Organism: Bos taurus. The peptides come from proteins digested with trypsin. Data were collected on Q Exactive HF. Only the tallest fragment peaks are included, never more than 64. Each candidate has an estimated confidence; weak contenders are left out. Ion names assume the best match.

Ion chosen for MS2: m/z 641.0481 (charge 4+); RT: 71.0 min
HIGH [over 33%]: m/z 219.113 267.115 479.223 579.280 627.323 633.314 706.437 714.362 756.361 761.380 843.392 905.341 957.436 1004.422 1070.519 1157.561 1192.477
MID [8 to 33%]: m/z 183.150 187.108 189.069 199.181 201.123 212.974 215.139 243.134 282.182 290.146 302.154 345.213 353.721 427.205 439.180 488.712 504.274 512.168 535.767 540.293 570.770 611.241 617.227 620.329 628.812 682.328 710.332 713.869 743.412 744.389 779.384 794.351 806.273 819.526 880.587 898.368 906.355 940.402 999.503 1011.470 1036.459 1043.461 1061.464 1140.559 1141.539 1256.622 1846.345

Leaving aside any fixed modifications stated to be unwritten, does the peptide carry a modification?
Yes. To report: deamidation on N3.

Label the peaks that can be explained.
  290.146 y2
  427.205 y3
  540.293 y4
  627.323 y5
  756.361 y6
  843.392 y7
  957.436 y8
  479.223 y8++
  1070.519 y9
  535.767 y9++
  1157.561 y10
  579.280 y10++
  1256.622 y11
  628.812 y11++
  713.869 y13++
  779.384 y14++
  806.273 b7
  905.341 b8
  1004.422 b9
  1192.477 b11
  1011.470 b19++
  940.402 y8-NH3
  570.770 y10-NH3++
  794.351 b15-NH3++
  267.115 a2
  187.108 int VS
  189.069 int MG
  201.123 int SL
  302.154 int MGL

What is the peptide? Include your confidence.
YMN[Deamidated]GHSDVVMGLVSLNSESLHDR [90%]